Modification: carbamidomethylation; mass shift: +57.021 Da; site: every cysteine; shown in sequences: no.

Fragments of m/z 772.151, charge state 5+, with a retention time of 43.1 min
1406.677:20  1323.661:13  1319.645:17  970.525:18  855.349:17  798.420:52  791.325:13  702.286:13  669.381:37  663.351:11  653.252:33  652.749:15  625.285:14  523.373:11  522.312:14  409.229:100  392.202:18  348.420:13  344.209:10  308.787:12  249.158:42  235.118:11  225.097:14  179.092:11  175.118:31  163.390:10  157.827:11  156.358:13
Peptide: IYPM[Oxidation]YDWAHGQSDYLEQISHSFCTLEFLPHR
Confidence: 0.60
Measured neutral mass: 3855.719 Da
Labelled peaks: 175.118 -> y1; 225.097 -> internal SH; 235.118 -> internal PH; 249.158 -> a2; 392.202 -> y3-NH3; 409.229 -> y3; 522.312 -> y4; 669.381 -> y5; 798.420 -> y6; 1319.645 -> y10; 1406.677 -> y11

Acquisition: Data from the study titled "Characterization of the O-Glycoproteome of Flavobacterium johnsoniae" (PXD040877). The analysed material came from Flavobacterium johnsoniae UW101. Sample details: strain: UW101; material: soluble fraction; extract: SDS-PAGE gel bands, trypsin digest. Digestion: trypsin. Measured on Orbitrap Fusion Lumos.